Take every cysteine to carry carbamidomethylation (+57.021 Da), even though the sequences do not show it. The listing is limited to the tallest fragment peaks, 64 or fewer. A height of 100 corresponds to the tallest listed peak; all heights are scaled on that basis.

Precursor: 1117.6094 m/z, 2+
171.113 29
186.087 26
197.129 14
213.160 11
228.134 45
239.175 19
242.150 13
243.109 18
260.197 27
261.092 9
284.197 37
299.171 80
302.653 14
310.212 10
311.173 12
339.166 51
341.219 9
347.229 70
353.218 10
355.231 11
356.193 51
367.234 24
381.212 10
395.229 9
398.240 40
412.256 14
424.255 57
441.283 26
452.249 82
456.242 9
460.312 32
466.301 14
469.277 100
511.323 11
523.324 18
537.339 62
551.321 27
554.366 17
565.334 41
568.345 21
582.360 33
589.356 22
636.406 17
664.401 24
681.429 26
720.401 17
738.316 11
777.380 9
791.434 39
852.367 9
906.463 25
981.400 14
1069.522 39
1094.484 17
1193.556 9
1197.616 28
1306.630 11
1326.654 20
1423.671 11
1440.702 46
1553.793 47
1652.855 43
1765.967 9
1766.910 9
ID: GLLNAIVINEKYDAMEISLK
Confidence: confident
Alternatives: none
Modifications: none | Calculated mass: 2233.2028 Da | Share of listed intensity explained: 66% | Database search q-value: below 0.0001 | Protein match: Ornithine aminotransferase (EmuJ_001032200, U6I0U1) | Order taken from the database: G1-L2, L19-K20
Ion assignments: 171.113 (b2) | 186.087 (int. NA) | 213.160 (int. IV) | 228.134 (int. LN) | 260.197 (y2) | 261.092 (int. ME) | 284.197 (b3) | 299.171 (int. LNA) | 341.219 (int. LLN) | 347.229 (y3) | 381.212 (b4-NH3) | 398.240 (b4) | 412.256 (int. LLNA) | 441.283 (a5) | 452.249 (b5-NH3) | 456.242 (int. VINE) | 460.312 (y4) | 469.277 (b5) | 554.366 (a6) | 565.334 (b6-NH3) | 582.360 (b6) | 589.356 (y5) | 664.401 (b7-NH3) | 681.429 (b7) | 720.401 (y6) | 791.434 (y7) | 906.463 (y8) | 1069.522 (y9) | 1197.616 (y10) | 1326.654 (y11) | 1423.671 (y12-NH3) | 1440.702 (y12) | 1553.793 (y13) | 1652.855 (y14)

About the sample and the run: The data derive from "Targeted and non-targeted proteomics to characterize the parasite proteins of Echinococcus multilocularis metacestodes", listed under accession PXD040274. The sample was prepared from Echinococcus multilocularis. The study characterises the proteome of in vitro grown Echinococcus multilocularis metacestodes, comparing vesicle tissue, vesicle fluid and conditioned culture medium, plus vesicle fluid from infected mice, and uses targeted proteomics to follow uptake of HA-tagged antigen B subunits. Conditions of this sample: material: metacestode vesicle tissue; method: nanoLC C18, Q Exactive, data-dependent label-free. For digestion, trypsin was used. Ion dissociation was performed by HCD.